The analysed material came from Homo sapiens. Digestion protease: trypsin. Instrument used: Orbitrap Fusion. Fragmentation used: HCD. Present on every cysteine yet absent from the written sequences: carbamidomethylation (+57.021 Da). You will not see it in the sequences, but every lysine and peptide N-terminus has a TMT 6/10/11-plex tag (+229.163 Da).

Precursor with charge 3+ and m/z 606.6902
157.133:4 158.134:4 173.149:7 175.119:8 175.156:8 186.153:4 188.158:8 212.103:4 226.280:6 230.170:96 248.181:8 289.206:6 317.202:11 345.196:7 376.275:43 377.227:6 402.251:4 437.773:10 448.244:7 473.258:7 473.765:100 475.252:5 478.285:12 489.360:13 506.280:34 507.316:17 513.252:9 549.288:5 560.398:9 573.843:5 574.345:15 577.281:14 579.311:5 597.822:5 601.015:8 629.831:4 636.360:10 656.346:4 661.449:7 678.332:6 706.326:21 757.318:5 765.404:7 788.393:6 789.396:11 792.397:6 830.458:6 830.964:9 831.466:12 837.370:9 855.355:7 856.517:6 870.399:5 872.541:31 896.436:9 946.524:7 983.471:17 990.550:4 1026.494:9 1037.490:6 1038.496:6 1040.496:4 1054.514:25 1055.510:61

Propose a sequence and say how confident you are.
DKEDPNTALK, probability 99%

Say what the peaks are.
tag ion	230.170
a1	317.202
b1	345.196
y1	376.275
b4²⁺	473.765
y2	489.360
y3	560.398
b6²⁺	579.311
precursor-NH3³⁺	601.015
b7²⁺	629.831
b8-H2O²⁺	656.346
y4	661.449
y6	872.541
b4	946.524

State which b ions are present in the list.
b1, b4, b6 and b7.

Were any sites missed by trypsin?
1 found, after K2.

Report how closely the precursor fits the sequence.
The m/z should be 606.6907 in theory, so the error is -0.8 ppm.